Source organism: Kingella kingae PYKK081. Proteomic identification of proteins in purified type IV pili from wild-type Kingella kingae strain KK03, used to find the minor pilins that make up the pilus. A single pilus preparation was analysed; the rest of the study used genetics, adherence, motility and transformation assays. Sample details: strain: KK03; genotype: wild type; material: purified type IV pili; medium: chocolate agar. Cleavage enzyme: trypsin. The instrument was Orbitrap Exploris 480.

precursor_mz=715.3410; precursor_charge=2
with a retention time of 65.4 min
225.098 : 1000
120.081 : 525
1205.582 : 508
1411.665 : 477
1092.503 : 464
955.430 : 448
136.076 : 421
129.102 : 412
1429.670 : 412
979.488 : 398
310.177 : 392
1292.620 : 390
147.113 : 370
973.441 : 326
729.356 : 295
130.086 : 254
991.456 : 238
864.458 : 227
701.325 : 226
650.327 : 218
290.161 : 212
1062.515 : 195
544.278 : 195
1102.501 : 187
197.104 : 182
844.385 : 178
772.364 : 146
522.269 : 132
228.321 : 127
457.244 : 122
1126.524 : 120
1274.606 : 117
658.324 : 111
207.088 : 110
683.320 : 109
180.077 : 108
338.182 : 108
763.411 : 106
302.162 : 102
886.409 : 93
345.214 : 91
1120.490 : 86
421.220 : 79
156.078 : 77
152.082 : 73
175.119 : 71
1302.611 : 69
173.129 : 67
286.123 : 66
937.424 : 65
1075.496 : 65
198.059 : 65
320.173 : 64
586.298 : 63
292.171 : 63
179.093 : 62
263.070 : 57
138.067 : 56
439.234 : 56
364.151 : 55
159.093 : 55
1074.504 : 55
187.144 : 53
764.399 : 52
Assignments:
120.081,Imm-F
129.102,y1-H2O
130.086,y1-NH3
136.076,Imm-Y
147.113,y1
197.104,a2
207.088,b2-H2O
225.098,b2
310.177,y2
320.173,b3-H2O
338.182,b3
364.151,TFD internal
421.220,b4-H2O
439.234,b4
457.244,y3
544.278,y4
586.298,b5
658.324,y5
683.320,b6-H2O
701.325,b6
729.356,y6
772.364,b7
844.385,y7
886.409,b8
955.430,b9-H2O
973.441,b9
991.456,y8
1074.504,y9-H2O
1092.503,y9
1102.501,b10-H2O
1205.582,y10
1274.606,y11-H2O
1292.620,y11
1429.670,p
First choice: HSLTFDANSFYK [0.99]
Chemical formula: C66H92N16O20
Theoretical neutral mass: 1428.6674 Da
Source protein: Transferrin-binding protein 2 (tbpB_2, A0AAX2J797)
Observed mass: 1428.667 Da
Residues whose order the peaks leave open: none
Likely interfering peptide: ATMM(+15.99)DTIQFAER (2+), giving y1 175.119, y4 522.269, y5 650.327, y6 763.411, y7 864.458, y8 979.488, y9 1126.524